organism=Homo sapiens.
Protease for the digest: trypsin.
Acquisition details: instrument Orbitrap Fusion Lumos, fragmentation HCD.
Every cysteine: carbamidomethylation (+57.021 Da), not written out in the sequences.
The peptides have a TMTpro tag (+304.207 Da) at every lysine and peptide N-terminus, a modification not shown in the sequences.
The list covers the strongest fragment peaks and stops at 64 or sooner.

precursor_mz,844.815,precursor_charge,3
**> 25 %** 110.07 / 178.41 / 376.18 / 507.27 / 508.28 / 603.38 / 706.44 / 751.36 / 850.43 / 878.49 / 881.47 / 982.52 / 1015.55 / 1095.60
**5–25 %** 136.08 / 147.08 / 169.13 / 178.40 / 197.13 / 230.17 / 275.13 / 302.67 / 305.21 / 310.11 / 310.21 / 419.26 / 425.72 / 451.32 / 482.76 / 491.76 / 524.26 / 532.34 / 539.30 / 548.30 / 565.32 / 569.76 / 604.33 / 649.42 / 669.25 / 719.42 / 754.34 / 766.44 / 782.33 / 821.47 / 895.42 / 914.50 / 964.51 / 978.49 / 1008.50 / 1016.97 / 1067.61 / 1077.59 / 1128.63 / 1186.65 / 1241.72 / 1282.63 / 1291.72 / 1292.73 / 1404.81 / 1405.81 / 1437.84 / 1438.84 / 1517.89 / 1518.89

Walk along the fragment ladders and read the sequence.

Precursor at m/z 844.815 and 3+, hence neutral mass 2531.423 Da.

Stepping through the y ions from the C-terminus, beginning from water plus a proton (19.018):
y1 451.32: +432.30 = K(+304.21)
y3 649.42: +198.10 = a gap, perhaps P + T
y4 706.44: +57.02 = G
y5 821.47: +115.03 = possibly D
y6 878.49: +57.02 = G
y7 1015.55: +137.06 = H
y8 1128.63: +113.08 = L/I
y9 1241.72: +113.09 = L/I
y11 1437.84: +196.12 = a gap, perhaps P + V
Gap between the last y ion and the whole peptide (MH+): 1094.59 = an open gap

The b ions, taken from the N-terminus, build up from a proton (1.007):
b1 419.26: +418.25 = N with the terminal +304.21
b2 532.34: +113.08 = L/I
b3 603.38: +71.04 = A
b4 766.44: +163.06 = Y
b5 881.47: +115.03 = D
b6 982.52: +101.05 = T
b7 1095.60: +113.08 = L/I
b9 1291.72: +196.12 = a gap, perhaps P + V
b10 1404.81: +113.09 = L/I
b11 1517.89: +113.08 = L/I

So far the sequence reads NLAYDTL[196.12]LLHG[115.03]G[198.10]K, with masses in place of the unread parts. Mass does not tell L from I, so L stands for either.

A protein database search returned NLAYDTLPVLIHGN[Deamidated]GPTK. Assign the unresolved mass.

- PV: calculated 196.121, observed 196.12
- N[Deamidated]: calculated 115.027, observed 115.03
- PT: calculated 198.100, observed 198.10
The peptide's calculated mass is 2531.424 Da.

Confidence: confident, 99%
Explained peaks: 110.07 (imm. H) | 136.08 (imm. Y) | 169.13 (internal PV-CO) | 197.13 (internal PV) | 305.21 (tag ion) | 310.11 (internal HGN[Deamidated]) | 310.21 (internal LPV) | 419.26 (b1) | 451.32 (y1) | 508.28 (y7^2) | 532.34 (b2) | 603.38 (b3) | 649.42 (y3) | 706.44 (y4) | 719.42 (y11^2) | 766.44 (b4) | 821.47 (y5) | 878.49 (y6) | 881.47 (b5) | 964.51 (b6-H2O) | 982.52 (b6) | 1015.55 (y7) | 1067.61 (a7) | 1077.59 (b7-H2O) | 1095.60 (b7) | 1128.63 (y8) | 1241.72 (y9) | 1291.72 (b9) | 1292.73 (b9+i) | 1404.81 (b10) | 1405.81 (b10+i) | 1437.84 (y11) | 1438.84 (y11+i) | 1517.89 (b11) | 1518.89 (b11+i)